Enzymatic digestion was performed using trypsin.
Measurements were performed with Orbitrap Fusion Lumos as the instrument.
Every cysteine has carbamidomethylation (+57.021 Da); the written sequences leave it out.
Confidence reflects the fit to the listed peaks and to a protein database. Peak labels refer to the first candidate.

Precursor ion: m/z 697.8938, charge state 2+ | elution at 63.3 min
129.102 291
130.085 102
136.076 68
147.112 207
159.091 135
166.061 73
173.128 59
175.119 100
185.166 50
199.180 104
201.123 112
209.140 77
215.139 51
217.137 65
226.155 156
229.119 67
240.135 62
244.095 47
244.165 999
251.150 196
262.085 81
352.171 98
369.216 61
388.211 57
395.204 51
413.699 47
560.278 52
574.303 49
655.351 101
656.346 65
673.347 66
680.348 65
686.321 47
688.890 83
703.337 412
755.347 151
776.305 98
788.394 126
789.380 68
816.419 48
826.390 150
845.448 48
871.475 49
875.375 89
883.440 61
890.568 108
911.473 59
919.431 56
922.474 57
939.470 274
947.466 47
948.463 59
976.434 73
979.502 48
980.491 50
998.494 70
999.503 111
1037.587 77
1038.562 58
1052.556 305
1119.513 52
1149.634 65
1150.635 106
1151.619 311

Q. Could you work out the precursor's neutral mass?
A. 1393.773 Da, calculated as (m/z − 1.00728) × 2.

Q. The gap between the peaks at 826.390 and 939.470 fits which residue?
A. The spacing comes out at 113.080. That corresponds to leucine or isoleucine (L/I), residue mass 113.084.

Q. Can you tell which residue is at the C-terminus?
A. Lysine [K].

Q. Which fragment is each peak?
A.
| m/z | ion |
|---|---|
| 244.17 | y2 |
| 1151.62 | b11 |
| 1052.56 | b10 |
| 129.10 | y1-18 |
| 939.47 | b9 |
| 147.11 | y1 |
| 226.16 | y2-18 |
| 755.35 | b7 |
| 826.39 | b8 |
| 890.57 | y8 |
| 130.09 | y1-17 |
| 688.89 | precursor-18^2+ |
| 262.09 | b2 |
| 911.47 | a9 |
| 413.70 | b8^2+ |

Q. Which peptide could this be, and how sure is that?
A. CTTAAHLALLVPK
Confidence in the match: 0.99

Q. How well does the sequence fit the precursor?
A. The m/z calculates to 697.8949, so the error is -1.5 ppm.

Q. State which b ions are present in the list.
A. b2, b7, b8, b9, b10 and b11.

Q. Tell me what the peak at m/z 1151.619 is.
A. At m/z 1151.619: b11, corresponding to the first 11 residues (CTTAAHLALLV), charge 1+.